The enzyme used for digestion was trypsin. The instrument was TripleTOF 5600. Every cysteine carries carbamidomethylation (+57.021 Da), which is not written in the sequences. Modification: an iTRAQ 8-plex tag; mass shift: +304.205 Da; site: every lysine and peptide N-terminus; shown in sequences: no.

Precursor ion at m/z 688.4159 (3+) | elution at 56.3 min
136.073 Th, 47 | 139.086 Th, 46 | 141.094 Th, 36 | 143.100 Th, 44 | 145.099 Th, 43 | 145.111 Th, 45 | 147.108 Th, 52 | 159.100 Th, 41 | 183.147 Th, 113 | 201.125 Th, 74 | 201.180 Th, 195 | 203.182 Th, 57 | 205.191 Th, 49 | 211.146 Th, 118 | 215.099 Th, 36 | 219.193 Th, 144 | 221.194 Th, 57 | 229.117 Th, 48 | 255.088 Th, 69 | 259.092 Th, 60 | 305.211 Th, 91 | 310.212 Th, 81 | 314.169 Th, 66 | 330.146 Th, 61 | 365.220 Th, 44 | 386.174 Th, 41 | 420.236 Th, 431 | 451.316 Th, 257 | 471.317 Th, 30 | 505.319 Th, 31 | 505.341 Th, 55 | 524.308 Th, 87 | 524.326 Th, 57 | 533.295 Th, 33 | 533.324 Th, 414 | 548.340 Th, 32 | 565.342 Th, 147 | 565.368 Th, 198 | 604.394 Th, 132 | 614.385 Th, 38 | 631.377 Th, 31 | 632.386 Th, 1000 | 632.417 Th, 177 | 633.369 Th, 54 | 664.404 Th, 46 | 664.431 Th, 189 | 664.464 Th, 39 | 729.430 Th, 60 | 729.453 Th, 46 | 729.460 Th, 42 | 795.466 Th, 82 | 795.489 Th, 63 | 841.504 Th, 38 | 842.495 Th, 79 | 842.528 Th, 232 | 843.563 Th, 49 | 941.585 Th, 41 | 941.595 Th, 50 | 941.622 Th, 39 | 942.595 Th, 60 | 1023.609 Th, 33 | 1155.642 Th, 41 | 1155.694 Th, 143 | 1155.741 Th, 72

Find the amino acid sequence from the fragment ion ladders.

The precursor sits at m/z 688.4159 with charge 3+, so the neutral mass is 2062.226 Da.

Beginning at water plus a proton (19.018), read the y ions from the C-terminus:
y1 451.316: +432.298 = K(+304.21)
y2 565.368: +114.052 = N
y3 664.431: +99.063 = V
y4 795.466: +131.035 = M
Final y -> MH+: 1267.77 = a gap, left open

Stepping through the b ions from the N-terminus, beginning from a proton (1.007):
b1 420.236: +419.229 = D with the terminal +304.21
b2 533.324: +113.088 = L/I
b3 632.386: +99.062 = V
b4 729.453: +97.067 = P
b5 842.528: +113.075 = L/I
b6 941.595: +99.067 = V
b8 1155.694: +214.099 = a gap that fits D + V (order open)

Between the cleavages of b 1155.694 and y 795.466, by the precursor mass: 113.08 = L/I

Reading, N- to C-terminus: DLVPLV[214.099 Da]LMVNK (unresolved stretches are given as masses). Mass does not tell L from I, so L stands for either.

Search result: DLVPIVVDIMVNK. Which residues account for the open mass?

214.099 = VD (calculated 214.095)
The whole peptide comes to 2062.232 Da, against 2062.226 measured.

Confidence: 99%
Explained peaks:
* 632.39 = b3
* 420.24 = b1
* 533.32 = b2
* 451.32 = y1
* 842.53 = b5
* 565.37 = y2
* 664.43 = y3
* 1155.69 = b8
* 604.39 = a3
* 305.21 = tag ion
* 524.31 = internal-PIVVD
* 795.47 = y4
* 310.21 = internal-LVP
* 201.13 = internal-DI-CO
* 314.17 = internal-VVD
* 942.60 = b6+i
* 941.60 = b6
* 229.12 = internal-DI
* 729.45 = b4
* 614.39 = b3-H2O
* 548.34 = y2-NH3
* 505.32 = a2